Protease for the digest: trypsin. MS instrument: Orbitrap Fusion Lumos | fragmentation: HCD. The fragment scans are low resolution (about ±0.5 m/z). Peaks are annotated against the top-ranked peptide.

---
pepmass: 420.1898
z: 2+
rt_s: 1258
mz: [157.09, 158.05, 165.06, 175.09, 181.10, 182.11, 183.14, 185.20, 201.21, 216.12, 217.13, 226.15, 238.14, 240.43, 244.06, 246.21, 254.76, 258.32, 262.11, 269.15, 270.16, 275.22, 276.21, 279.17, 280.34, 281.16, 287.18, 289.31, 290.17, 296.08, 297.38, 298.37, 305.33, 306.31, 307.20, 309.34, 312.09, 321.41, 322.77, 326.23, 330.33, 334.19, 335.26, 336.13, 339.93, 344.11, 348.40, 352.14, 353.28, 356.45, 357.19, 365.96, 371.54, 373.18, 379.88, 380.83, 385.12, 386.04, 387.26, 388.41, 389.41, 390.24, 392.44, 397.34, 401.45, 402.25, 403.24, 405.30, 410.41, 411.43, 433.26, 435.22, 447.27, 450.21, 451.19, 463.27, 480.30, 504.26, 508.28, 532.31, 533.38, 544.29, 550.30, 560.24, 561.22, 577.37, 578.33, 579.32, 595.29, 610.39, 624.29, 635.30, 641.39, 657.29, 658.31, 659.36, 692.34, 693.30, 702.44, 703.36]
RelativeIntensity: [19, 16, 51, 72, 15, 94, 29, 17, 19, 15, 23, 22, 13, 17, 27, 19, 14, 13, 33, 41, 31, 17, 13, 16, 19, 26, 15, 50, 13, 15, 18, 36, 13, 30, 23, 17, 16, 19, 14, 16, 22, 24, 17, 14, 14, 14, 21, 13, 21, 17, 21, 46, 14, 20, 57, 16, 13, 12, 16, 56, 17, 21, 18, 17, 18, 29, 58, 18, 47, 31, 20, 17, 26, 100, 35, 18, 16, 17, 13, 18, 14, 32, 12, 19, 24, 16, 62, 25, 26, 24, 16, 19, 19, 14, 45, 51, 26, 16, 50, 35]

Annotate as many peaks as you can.
450.21 -> y4 | 182.11 -> y1 | 578.33 -> y5 | 658.31 -> b6 | 451.19 -> y4 13C | 262.11 -> b2 | 544.29 -> b5 | 244.06 -> b2-18 | 692.34 -> y6 | 579.32 -> y5 13C | 390.24 -> b3 | 373.18 -> b3-17 | 296.08 -> y2

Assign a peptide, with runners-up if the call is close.
M(+15.99)NKPGNY
Certainty: 99%
Runners-up: none close

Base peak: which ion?
The peak at m/z 450.21 is the ion y4, which here means the last 4 residues (PGNY), charge 1+.

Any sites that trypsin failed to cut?
Missed cleavages: none.

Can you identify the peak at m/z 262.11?
m/z 262.11 is labelled b2, which refers to the first 2 residues (MN), charge 1+.